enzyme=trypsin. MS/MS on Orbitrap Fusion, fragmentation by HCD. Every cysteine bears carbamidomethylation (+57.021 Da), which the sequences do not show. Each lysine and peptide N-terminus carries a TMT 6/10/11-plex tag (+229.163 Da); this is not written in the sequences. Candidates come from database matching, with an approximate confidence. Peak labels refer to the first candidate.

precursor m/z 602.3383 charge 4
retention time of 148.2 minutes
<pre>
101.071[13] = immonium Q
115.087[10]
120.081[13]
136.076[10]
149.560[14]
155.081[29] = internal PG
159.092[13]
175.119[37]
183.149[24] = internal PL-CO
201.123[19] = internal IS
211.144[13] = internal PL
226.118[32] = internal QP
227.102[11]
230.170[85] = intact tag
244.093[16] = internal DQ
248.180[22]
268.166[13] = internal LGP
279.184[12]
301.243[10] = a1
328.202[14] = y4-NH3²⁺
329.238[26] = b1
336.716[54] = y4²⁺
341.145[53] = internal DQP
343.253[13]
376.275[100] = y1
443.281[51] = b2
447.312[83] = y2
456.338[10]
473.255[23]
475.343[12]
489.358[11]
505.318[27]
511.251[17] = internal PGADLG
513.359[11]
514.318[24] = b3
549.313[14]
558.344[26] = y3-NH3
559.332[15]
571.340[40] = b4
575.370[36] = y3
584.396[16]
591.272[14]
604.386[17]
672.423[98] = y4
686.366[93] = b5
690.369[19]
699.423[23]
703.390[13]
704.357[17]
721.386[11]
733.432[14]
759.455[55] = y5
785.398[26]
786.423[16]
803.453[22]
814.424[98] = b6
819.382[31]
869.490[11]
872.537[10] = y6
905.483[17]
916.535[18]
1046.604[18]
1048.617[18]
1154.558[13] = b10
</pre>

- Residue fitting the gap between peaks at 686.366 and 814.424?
  The two peaks differ by 128.058; this matches glutamine (Q), residue mass 128.059.

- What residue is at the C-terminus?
  K (lysine).

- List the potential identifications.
  VNAGDQPGADLGPLISPQAK
Posterior probability: 99%
Other possibilities: -

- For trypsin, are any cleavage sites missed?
  No.

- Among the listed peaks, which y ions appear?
  y1, y2, y3, y4, y5 and y6.

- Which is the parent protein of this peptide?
  Methylmalonate-semialdehyde/malonate-semialdehyde dehydrogenase [acylating], mitochondrial (ALDH6A1, A0A8D1DYX8), residues 344 to 363 (shared; other genes: 2).

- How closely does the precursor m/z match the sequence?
  Referenced to the computed m/z of 602.3403, the error is -3.3 ppm.